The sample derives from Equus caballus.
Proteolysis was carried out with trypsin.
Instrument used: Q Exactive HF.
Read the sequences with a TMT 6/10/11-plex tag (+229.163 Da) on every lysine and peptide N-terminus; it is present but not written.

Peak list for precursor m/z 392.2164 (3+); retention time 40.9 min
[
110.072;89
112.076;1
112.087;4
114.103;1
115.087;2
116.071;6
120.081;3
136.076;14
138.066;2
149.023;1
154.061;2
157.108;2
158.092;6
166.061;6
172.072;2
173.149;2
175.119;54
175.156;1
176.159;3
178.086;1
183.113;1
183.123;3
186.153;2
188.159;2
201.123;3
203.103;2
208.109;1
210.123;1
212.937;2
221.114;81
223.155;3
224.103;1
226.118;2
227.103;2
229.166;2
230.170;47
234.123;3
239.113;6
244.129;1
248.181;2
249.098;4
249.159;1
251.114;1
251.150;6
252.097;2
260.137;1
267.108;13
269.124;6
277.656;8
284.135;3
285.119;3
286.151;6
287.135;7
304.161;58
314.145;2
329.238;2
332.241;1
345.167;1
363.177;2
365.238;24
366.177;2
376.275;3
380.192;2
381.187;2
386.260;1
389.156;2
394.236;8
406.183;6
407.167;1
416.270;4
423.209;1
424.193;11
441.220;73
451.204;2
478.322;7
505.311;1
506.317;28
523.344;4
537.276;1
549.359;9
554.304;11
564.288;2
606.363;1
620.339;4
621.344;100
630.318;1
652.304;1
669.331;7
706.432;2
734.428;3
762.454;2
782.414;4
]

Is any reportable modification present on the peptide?
Negative.

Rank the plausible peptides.
* YLDIHER (prob. 0.99)

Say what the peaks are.
b3 621.344, immonium H 110.072, y3++ 221.114, y3 441.220, y2 304.161, y1 175.119, whole tag 230.170, b2 506.317, a1 365.238, immonium Y 136.076, int. HE 267.108, y4 554.304, y3-NH3 424.193, y4++ 277.656, y5 669.331, a2 478.322, y2-NH3 287.135, int. HE-CO 239.113, int. IH 251.150, y2-H2O 286.151, y1-NH3 158.092, immonium R-NH3 112.087, y6 782.414, int. HE-H2O 249.098, b4 734.428, int. IH-CO 223.155, int. DIH 366.177, y1-H2O 157.108, a4 706.432, int. IHE 380.192, y5-NH3 652.304, y3-H2O 423.209, y4-NH3 537.276

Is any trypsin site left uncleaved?
No missed cleavages.